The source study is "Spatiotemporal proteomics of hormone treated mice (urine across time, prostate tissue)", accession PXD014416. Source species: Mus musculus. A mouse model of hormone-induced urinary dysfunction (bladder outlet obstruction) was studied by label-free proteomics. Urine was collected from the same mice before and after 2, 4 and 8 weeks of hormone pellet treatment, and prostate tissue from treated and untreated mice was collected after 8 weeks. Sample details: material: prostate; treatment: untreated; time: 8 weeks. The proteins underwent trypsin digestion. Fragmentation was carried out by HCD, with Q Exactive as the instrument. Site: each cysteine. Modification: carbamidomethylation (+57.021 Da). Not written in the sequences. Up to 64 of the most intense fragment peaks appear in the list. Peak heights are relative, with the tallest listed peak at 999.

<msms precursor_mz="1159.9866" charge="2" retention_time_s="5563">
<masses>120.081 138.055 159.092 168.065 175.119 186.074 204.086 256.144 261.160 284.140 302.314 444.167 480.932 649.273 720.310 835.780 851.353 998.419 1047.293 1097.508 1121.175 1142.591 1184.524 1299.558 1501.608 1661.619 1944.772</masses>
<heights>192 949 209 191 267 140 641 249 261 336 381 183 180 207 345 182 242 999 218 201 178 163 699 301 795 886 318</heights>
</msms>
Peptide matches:
1. LFNPWCSDDSVFMASEEER: 0.99
Modifications: only the fixed ones | Molecular formula: C100H143N25O35S2 | Theoretical neutral mass: 2317.9620 Da | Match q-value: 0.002 | Source protein: Protein-glutamine gamma-glutamyltransferase 4 (Tgm4, Q8BZH1) | Protein positions: 127-145 | Taxon: Mus musculus | Observed mass: 2317.959 Da | Termini: one end was not made by the enzyme | Order not fixed by the main ion series: L1-F2, P4-W5, S7-D8, S15-E18
What each peak is: 175.119: y(1) | 649.273: y(5) | 720.310: y(6) | 851.353: y(7) | 998.419: y(8) | 1097.508: y(9) | 1184.524: y(10) | 1299.558: y(11) | 1501.608: y(13) | 1661.619: y(14) | 1944.772: y(16) | 261.160: b(2) | 256.144: PW-CO internal | 284.140: PW internal | 444.167: PWC internal | 120.081: imm. F | 159.092: imm. W